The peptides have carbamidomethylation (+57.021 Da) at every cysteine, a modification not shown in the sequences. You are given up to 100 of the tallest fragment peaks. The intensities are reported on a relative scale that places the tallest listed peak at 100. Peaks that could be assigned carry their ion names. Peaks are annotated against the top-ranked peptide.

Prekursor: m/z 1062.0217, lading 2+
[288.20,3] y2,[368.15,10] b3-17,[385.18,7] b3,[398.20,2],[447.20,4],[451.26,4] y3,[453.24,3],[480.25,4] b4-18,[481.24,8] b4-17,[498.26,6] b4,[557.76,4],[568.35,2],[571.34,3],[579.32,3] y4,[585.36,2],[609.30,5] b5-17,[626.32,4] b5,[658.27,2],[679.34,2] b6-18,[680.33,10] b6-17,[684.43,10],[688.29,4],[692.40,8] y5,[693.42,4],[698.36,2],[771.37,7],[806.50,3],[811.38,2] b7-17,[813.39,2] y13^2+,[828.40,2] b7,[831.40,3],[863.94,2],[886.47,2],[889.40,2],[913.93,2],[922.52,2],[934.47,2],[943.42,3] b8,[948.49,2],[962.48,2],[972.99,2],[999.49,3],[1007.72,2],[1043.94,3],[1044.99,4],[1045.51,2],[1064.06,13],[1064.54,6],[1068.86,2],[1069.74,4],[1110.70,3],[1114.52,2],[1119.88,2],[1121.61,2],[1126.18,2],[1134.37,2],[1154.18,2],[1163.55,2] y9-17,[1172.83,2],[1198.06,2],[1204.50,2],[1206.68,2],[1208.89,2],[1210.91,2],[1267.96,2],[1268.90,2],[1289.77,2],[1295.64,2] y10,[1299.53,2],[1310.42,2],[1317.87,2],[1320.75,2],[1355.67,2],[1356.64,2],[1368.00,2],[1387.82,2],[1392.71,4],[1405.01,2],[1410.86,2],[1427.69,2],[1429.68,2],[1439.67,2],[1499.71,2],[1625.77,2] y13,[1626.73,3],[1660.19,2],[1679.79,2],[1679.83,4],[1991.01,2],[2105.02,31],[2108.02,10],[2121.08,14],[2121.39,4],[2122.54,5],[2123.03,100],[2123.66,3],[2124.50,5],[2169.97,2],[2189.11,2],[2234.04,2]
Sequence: QQQIQAMDEMDILQYIR
Confidence: 0.99
Mods: none; Formula: C90H147N25O30S2; Mass error: +4.8 ppm; Bonds covered: 9 of 16; Species: Mus musculus; Residues the ladder does not order: A6-M7, E9-I12, I16-R17

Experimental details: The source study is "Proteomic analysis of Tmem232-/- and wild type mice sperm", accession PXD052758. The sample material stems from Mus musculus. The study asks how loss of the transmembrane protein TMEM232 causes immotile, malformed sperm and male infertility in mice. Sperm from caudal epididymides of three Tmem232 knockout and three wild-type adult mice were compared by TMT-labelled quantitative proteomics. Digest: trypsin. For these measurements the instrument was timsTOF Pro. The peak lists were processed by MaxQuant, which moves fragments of known charge to their 1+ m/z.